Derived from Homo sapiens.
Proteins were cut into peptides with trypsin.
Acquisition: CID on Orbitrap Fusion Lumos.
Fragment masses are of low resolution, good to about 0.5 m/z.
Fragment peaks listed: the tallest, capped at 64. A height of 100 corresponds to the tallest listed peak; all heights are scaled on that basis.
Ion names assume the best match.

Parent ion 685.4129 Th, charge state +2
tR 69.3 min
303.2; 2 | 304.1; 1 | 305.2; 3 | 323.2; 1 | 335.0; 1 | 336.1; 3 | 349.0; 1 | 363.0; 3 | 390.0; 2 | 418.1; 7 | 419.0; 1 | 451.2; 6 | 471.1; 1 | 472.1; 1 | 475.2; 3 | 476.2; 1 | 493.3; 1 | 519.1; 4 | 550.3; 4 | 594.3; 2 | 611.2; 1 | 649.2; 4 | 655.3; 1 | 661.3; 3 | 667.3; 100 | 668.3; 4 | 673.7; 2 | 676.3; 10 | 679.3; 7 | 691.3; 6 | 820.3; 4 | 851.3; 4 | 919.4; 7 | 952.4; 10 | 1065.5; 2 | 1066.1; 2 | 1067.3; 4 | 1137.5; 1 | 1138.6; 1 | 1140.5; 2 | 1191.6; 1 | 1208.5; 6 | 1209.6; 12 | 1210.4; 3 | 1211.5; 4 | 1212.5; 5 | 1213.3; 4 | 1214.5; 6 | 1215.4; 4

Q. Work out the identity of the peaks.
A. y1 at 451.2; y2 at 550.3; y3 at 679.3; y5 at 851.3; y6 at 952.4; b1 at 418.1; b2 at 519.1; b4 at 691.3; b5 at 820.3; b6 at 919.4; y3-H2O at 661.3; precursor-H2O²⁺ at 676.3; b1 13C at 419.0

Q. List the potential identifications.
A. [TMTpro]-LTGDEVK[TMTpro]
Conf.: 95%

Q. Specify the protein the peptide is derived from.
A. Small ribosomal subunit protein eS4, X isoform (RPS4X, P62701), residues 56 to 62; the same sequence is also encoded elsewhere (other genes: 2).